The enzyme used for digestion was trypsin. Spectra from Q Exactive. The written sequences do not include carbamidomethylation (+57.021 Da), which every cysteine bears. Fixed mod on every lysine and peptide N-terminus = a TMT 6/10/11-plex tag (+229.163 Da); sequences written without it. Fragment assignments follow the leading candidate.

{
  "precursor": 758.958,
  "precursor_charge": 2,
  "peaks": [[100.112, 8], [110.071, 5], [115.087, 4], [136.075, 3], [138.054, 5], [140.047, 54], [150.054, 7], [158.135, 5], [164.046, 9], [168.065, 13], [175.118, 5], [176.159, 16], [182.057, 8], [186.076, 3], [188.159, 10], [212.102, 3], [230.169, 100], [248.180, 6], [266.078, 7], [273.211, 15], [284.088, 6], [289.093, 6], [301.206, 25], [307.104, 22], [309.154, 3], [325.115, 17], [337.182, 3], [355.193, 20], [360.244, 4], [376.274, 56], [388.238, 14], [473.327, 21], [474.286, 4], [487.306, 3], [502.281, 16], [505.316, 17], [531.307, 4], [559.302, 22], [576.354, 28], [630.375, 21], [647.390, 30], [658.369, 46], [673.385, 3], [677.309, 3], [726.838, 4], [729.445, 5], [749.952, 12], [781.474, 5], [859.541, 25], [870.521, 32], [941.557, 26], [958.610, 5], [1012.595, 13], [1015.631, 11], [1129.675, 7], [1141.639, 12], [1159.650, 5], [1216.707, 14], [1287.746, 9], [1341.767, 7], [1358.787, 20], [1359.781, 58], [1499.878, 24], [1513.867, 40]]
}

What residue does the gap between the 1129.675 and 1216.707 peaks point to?
The gap equals 87.032 and corresponds to serine (S), which has a residue mass of 87.032.

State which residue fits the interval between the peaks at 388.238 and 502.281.
The separation is 114.043, consistent with asparagine (N) at residue mass 114.043.

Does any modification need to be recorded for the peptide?
The answer is no.

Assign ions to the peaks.
y1: 376.274
y2: 505.316
y3: 576.354
y4: 647.390
y6: 859.541
y7: 958.610
y8: 1015.631
y9: 1129.675
y10: 1216.707
b1: 301.206
b2: 388.238
b3: 502.281
b4: 559.302
b5: 658.369
b7: 870.521
b8: 941.557
b9: 1012.595
b10: 1141.639
y2-H2O: 487.306
a1: 273.211
a2: 360.244
a3: 474.286
a4: 531.307
a5: 630.375
precursor-H2O++: 749.952
tag ion: 230.169

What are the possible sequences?
  ASNGVVLAAEK (confidence 99%)

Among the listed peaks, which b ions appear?
b1, b2, b3, b4, b5, b7, b8, b9 and b10.

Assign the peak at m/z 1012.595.
Ion: b9. m/z: 1012.595. Corresponds to the first 9 residues (ASNGVVLAA), charge 1+.

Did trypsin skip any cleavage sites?
No, none.

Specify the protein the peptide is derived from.
Proteasome subunit alpha type (NEMVEDRAFT_v1g165493, A7S263), residues 39 to 49.